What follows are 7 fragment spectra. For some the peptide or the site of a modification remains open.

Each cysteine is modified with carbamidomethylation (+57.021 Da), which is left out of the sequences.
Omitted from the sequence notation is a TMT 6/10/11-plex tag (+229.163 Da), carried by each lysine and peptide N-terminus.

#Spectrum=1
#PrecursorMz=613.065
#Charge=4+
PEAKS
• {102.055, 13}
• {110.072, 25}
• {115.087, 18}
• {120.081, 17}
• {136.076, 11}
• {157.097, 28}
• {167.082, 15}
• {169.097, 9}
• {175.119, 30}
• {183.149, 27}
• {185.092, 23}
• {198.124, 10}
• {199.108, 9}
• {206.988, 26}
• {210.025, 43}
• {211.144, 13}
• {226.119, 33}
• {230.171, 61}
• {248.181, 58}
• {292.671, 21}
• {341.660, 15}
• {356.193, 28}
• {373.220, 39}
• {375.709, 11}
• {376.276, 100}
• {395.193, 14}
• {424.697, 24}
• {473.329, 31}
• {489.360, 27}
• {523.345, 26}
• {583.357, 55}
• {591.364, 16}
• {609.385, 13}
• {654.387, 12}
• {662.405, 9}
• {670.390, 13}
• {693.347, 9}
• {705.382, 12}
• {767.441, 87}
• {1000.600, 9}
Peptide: unassigned

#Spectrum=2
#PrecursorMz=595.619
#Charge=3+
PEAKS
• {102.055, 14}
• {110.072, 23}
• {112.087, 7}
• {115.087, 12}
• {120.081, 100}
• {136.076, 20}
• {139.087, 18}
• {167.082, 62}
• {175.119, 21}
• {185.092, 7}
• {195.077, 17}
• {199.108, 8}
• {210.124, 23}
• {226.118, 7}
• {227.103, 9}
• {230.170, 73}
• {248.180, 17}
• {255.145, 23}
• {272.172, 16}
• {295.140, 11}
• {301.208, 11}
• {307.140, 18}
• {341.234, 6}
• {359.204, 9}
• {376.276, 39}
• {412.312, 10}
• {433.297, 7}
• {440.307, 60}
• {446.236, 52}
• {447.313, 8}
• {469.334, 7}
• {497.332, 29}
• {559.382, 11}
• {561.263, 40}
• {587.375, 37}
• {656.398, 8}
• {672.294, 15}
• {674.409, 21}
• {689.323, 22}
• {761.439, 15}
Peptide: PLFSSAS[Phospho]PQDSSPR, probability 95%
Labelled peaks: 112.087 [immonium R-NH3], 120.081 [immonium F], 167.082 [int(SP-H2O)], 175.119 [y1+], 185.092 [int(SP)], 226.118 [int(PQ)], 230.170 [whole tag], 255.145 [y2-NH3+], 272.172 [y2+], 359.204 [y3+], 412.312 [a2+], 440.307 [b2+], 446.236 [y4+], 559.382 [a3+], 561.263 [y5+], 587.375 [b3+], 656.398 [b4-H2O+], 672.294 [y6-NH3+], 674.409 [b4+], 689.323 [y6+], 761.439 [b5+]

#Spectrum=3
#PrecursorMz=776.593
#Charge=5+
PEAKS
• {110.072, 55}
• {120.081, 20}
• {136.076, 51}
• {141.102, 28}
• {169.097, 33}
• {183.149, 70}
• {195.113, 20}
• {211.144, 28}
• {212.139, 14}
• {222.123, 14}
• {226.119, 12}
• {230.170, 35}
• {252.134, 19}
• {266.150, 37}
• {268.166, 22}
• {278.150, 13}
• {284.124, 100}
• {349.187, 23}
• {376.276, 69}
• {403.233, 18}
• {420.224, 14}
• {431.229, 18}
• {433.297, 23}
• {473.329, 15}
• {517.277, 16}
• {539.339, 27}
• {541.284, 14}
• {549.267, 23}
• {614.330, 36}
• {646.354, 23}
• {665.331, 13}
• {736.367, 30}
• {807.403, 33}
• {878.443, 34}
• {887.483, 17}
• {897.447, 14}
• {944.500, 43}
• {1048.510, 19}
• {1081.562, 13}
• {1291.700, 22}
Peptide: no peptide assigned

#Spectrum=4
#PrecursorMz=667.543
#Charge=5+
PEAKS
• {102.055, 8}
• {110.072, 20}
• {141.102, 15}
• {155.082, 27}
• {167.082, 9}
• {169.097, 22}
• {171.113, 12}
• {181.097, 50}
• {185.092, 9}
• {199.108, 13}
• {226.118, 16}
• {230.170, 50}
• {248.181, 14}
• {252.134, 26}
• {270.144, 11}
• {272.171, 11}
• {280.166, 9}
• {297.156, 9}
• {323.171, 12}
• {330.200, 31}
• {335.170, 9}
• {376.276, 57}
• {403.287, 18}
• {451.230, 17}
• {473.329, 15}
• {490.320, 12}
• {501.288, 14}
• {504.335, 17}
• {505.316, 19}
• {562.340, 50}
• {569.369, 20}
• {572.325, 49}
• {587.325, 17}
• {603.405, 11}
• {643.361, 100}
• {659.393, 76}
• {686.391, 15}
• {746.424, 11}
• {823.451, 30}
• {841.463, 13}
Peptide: none found

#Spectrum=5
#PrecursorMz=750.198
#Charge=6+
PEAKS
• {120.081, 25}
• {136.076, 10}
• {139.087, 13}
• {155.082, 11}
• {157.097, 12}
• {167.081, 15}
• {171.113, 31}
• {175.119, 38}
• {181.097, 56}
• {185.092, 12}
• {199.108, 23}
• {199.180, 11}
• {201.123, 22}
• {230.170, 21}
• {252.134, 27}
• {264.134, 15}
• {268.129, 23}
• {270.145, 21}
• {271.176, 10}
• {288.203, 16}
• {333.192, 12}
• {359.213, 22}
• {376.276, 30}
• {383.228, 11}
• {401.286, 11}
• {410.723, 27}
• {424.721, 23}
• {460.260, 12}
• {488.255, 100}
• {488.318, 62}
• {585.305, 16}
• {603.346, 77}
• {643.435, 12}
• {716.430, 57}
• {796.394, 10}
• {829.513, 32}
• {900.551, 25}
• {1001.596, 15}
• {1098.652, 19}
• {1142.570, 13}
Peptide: unidentified

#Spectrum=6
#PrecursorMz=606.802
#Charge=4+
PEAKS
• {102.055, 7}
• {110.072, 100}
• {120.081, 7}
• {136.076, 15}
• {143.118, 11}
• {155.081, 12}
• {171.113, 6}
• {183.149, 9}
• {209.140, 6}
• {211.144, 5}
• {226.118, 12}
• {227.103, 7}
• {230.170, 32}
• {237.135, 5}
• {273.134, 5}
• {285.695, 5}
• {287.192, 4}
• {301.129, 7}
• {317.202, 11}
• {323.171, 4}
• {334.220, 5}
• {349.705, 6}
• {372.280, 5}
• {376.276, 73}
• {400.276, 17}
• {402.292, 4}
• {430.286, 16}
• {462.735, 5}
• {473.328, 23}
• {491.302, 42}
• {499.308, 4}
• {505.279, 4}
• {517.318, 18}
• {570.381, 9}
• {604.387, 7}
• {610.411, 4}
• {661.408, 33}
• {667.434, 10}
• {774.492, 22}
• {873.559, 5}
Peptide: SLSTS[Phospho]GES[Phospho]LYHVLGLDK, probability 45% or SLST[Phospho]SGES[Phospho]LYHVLGLDK, probability 20% or SLST[Phospho]S[Phospho]GESLYHVLGLDK, probability 15% or anything else, probability 20%
The doubt is over which residue is modified.
Labelled peaks (top candidate): 102.055 [immonium E], 110.072 [immonium H], 136.076 [immonium Y], 143.118 [int(LG-CO)], 171.113 [int(LG)], 209.140 [int(HV-CO)], 230.170 [whole tag], 237.135 [int(HV)], 273.134 [int(YH-CO)], 301.129 [int(YH)], 317.202 [b1+], 376.276 [y1+], 402.292 [a2+], 430.286 [b2+], 491.302 [y2+], 499.308 [b3-H2O+], 517.318 [b3+], 604.387 [y3+], 661.408 [y4+], 774.492 [y5+], 873.559 [y6+]

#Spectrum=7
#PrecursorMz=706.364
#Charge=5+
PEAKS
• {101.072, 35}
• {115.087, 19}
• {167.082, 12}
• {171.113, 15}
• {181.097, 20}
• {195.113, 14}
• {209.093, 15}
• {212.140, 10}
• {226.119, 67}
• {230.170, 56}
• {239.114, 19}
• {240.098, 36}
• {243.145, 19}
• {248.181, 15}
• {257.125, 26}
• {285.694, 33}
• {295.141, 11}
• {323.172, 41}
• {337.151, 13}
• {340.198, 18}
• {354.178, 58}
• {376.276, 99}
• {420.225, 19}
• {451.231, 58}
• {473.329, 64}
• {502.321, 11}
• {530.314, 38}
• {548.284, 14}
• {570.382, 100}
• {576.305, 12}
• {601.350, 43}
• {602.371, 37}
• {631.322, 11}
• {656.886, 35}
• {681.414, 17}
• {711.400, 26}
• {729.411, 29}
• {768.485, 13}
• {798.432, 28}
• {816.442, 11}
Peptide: unknown

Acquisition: The sample material stems from Homo sapiens. MS instrument: Q Exactive.